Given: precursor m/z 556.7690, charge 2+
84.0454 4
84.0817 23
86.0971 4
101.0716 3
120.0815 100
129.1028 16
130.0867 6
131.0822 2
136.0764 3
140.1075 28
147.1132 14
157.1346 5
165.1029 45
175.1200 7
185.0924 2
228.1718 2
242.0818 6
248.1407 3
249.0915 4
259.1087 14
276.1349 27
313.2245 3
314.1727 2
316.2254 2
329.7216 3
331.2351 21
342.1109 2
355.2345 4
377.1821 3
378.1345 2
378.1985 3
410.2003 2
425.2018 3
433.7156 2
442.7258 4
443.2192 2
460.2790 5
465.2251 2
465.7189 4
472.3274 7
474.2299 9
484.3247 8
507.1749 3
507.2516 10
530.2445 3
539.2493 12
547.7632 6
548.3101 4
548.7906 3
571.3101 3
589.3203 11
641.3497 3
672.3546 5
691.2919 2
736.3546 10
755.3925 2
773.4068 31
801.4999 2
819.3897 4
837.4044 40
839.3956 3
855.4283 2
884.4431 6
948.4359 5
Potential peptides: {"FQTM[Oxidation]EEK[Propionyl]K": "90%"}
Modifications: oxidation on M4 and propionylation on K7; Theoretical neutral mass: 1111.5220 Da; Explained intensity: 65%; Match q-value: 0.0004; Protein match: Large ribosomal subunit protein uL3 (RPL3, P39023); Location: 379-386; Precursor neutral mass: 1111.523 Da
Peaks accounted for: immonium E-H2O = 84.0454; immonium K-NH3 = 84.0817; immonium Q = 101.0716; immonium F = 120.0815; y1-H2O = 129.1028; y1-NH3 = 130.0867; y1 = 147.1132; a2 = 248.1407; int. TM[Oxidation] = 249.0915; b2-NH3 = 259.1087; b2 = 276.1349; y2-H2O = 313.2245; int. EK[Propionyl] = 314.1727; y2 = 331.2351; b3 = 377.1821; int. TM[Oxidation]E = 378.1345; y6-H2O++ = 410.2003; y3 = 460.2790; y7-H2O++ = 474.2299; int. TM[Oxidation]EE = 507.1749; prec-H2O++ = 547.7632; y4-H2O = 571.3101; y4 = 589.3203; y5-CH4SO = 672.3546; y5 = 736.3546; y6-CH4SO = 773.4068; y6-H2O = 819.3897; y6 = 837.4044; y7-NH3 = 948.4359

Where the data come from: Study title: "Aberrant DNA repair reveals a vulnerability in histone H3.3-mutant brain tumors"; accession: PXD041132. This sample is of Homo sapiens origin. Recorded for this sample: strain: U2OS; material: cells (histone gel bands from total extract). The protease used was trypsin. Fragmentation by HCD; spectra measured on Q Exactive HF.